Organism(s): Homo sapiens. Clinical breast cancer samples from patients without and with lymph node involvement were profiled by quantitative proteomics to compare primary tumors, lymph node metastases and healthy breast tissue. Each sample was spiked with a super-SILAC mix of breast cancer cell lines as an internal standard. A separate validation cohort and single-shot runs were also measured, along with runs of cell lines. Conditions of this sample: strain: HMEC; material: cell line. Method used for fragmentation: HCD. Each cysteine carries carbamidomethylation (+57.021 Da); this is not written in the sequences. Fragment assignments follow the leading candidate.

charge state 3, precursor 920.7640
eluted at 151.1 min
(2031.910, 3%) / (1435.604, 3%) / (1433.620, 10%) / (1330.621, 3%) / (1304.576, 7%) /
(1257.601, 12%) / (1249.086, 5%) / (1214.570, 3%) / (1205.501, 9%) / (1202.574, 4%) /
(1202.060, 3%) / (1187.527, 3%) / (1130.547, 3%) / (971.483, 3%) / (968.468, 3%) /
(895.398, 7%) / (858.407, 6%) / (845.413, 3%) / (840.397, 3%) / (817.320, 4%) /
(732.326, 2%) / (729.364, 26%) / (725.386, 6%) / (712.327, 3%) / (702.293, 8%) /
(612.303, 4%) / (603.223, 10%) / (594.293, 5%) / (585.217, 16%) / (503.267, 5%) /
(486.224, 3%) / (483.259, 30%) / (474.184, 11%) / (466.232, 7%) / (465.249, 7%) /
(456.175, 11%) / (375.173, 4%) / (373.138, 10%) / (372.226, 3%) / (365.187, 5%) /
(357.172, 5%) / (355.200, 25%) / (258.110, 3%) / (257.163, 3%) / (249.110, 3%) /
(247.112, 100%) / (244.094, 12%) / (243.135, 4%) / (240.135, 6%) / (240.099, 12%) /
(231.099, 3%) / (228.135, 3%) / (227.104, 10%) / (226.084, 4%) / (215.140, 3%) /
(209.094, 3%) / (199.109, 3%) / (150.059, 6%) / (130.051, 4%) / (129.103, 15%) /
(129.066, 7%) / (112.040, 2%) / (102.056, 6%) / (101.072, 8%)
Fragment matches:
  150.059 y1 +M
  247.112 y2 +P
  375.173 y3 +Q
  503.267 y4 +K
  729.364 y6 +PE
  365.187 y6 2+
  858.407 y7 +E
  971.483 y8 +L
  1214.570 y10 +NE
  130.051 b1 +[Acetyl]-S
  258.110 b2 +Q
  373.138 b3 +D
  474.184 b4 +T
  603.223 b5 +E
  702.293 b6 +V
  817.320 b7 +D
  1205.501 b10 +MKE
  1304.576 b11 +V
  1433.620 b12 +E
  895.398 b15 2+ +LNE
  2031.910 b17 +LE
  1257.601 b21 2+
  712.327 y6-NH3
  840.397 y7-H2O
  240.099 b2-H2O
  456.175 b4-H2O
  585.217 b5-H2O
  1249.086 b21-NH3 2+
  102.056 a1
  199.109 EP-CO internal
  209.094 EP-H2O internal
  215.140 EL-CO internal
  227.104 EP internal
  228.135 LN internal
  231.099 TE internal
  243.135 EL internal
  244.094 QD internal
  257.163 KQ internal
  355.200 PEK internal
  483.259 PEKQ internal
  486.224 ELNE internal
  101.072 Q immonium
Peptide call: [Acetyl]-SQDTEVDMKEVELNELEPEKQPM (prob. 99%)
Modified residues: acetylation on the N-terminus | Formula: C115H186N28O46S2 | Monoisotopic mass: 2759.2517 Da | Bonds covered: 18 of 22 | Taxon: Homo sapiens